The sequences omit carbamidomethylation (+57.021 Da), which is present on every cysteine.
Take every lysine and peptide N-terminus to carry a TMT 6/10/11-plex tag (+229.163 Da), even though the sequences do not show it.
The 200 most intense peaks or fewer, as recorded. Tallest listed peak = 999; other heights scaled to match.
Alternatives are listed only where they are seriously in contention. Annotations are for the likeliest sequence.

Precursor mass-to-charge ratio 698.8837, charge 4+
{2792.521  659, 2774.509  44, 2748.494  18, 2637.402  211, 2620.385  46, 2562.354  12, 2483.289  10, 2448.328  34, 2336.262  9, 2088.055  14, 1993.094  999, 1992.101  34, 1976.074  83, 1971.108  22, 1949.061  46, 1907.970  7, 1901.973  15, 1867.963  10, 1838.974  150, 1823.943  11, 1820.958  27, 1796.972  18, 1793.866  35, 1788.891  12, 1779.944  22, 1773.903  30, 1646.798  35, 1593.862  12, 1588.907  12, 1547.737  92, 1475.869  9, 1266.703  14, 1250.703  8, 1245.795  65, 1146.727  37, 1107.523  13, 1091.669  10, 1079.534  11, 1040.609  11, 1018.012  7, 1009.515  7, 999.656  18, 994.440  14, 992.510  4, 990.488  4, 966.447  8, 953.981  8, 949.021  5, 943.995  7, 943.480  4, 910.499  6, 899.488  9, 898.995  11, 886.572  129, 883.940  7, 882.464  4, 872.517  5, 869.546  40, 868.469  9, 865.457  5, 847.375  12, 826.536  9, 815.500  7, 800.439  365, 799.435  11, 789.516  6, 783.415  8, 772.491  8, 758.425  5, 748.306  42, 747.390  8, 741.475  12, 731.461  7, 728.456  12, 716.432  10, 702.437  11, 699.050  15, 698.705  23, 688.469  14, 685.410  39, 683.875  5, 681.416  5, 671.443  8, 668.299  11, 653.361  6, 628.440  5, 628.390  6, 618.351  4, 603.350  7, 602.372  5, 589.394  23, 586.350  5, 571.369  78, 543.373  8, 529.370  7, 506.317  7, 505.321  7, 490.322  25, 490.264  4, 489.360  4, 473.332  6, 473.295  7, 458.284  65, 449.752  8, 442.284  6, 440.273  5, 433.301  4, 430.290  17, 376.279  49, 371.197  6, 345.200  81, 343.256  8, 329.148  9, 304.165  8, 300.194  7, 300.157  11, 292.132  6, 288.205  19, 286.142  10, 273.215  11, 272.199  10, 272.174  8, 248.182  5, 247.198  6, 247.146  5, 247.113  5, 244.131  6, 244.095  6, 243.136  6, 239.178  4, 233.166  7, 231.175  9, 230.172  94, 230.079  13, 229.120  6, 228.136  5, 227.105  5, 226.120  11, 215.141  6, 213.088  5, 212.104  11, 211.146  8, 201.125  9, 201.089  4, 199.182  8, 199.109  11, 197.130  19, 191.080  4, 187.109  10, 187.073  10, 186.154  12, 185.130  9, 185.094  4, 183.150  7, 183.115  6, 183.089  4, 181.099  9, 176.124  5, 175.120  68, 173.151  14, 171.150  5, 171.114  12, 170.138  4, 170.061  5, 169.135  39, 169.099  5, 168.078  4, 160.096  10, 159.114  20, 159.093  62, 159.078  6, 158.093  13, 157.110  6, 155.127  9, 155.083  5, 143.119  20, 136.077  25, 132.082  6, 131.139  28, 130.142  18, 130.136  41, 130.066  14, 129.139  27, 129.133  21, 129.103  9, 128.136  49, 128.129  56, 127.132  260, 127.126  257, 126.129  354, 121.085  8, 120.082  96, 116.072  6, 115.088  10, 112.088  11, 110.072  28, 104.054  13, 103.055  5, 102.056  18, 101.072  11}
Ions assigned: 175.120 -> y1, 589.394 -> y3, 688.469 -> y4, 789.516 -> y5, 886.572 -> y6, 999.656 -> y7, 1146.727 -> y8, 1245.795 -> y9, 1796.972 -> y13, 898.995 -> y13²⁺, 1993.094 -> y15, 2448.328 -> y19, 345.200 -> b1, 458.284 -> b2, 571.369 -> b3, 685.410 -> b4, 800.439 -> b5, 1547.737 -> b11, 1646.798 -> b12, 1793.866 -> b13, 157.110 -> y1-H2O, 158.093 -> y1-NH3, 671.443 -> y4-NH3, 772.491 -> y5-NH3, 869.546 -> y6-NH3, 1593.862 -> y12-NH3, 1779.944 -> y13-NH3, 1976.074 -> y15-NH3, 440.273 -> b2-H2O, 783.415 -> b5-NH3, 2088.055 -> b16-NH3, 430.290 -> a2, 543.373 -> a3, 2792.521 -> precursor, 169.135 -> int PV-CO, 171.114 -> int PT-CO, 181.099 -> int PT-H2O, 183.115 -> int TV-H2O, 183.150 -> int LP-CO, 185.094 -> int DP-CO, 197.130 -> int PV, 199.109 -> int PT, 201.125 -> int TV, 211.146 -> int LP, 213.088 -> int DP, 228.136 -> int IN, 230.079 -> int ND, 247.146 -> int VF, 748.306 -> int PVWNND(+21.98), 112.088 -> immonium R-NH3, 120.082 -> immonium F, 159.093 -> immonium W, 230.172 -> intact tag, 126.129 -> reporter ion, 127.126 -> reporter ion, 127.132 -> reporter ion, 128.129 -> reporter ion, 128.136 -> reporter ion, 129.133 -> reporter ion, 129.139 -> reporter ion, 130.136 -> reporter ion, 130.142 -> reporter ion, 131.139 -> reporter ion, 121.085 -> immonium F iso1, 160.096 -> immonium W iso1, 170.138 -> int PV-CO iso1, 176.124 -> y1 iso1, 231.175 -> intact tag iso1
ID: DLINDPVWNNDVFLPTVGKR and a sodium ion in place of a proton (+21.982 Da), position not fixed by the fragments (0.90)
Species: Cupriavidus necator

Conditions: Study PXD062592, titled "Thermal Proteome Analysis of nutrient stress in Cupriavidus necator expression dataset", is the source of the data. Sampled organism(s): Cupriavidus necator H16. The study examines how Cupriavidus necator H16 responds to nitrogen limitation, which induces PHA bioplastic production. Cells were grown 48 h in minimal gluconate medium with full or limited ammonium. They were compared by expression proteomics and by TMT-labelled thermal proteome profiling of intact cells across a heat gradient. The sample: strain: H16; material: cells. Cleavage enzyme: trypsin. The peptides were measured on Q Exactive. Fragment peaks have been charge-reduced to 1+ wherever their charge could be determined.